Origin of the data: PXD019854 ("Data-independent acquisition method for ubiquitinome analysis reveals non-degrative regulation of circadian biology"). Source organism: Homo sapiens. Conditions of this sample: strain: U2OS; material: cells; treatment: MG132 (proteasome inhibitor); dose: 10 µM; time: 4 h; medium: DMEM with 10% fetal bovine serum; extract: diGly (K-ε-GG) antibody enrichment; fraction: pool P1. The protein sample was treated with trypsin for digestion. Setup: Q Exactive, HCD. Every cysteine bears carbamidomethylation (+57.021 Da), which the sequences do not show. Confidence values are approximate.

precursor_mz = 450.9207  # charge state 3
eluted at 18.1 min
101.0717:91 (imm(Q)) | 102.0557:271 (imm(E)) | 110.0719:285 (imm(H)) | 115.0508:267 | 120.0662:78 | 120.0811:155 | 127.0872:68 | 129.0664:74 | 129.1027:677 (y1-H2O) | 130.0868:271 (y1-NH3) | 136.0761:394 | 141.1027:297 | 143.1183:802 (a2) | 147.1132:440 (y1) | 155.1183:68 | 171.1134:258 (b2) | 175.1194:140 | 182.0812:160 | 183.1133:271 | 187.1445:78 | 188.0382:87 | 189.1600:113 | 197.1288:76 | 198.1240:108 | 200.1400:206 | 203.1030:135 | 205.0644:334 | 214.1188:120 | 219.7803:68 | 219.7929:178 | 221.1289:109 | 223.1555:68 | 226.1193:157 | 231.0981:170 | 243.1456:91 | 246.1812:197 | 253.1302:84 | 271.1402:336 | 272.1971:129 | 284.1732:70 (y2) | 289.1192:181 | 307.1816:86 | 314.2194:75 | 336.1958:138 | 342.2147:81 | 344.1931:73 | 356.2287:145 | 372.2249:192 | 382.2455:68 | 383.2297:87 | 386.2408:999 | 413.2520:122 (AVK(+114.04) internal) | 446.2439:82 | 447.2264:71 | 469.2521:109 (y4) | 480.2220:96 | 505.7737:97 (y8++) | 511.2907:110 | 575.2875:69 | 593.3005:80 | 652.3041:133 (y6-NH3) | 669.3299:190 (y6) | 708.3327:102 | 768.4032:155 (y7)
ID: AVAVK(+114.04)VAEGQHK, probability 99%
Mods: a diglycine remnant of ubiquitin on K5
Monoisotopic mass: 1349.7415 Da
Mass error: -0.9 ppm
Explained intensity: 34%
Cleavages seen: 7 of 11
Source protein: Lon protease homolog 2, peroxisomal (LONP2, Q86WA8)
Taxon: Homo sapiens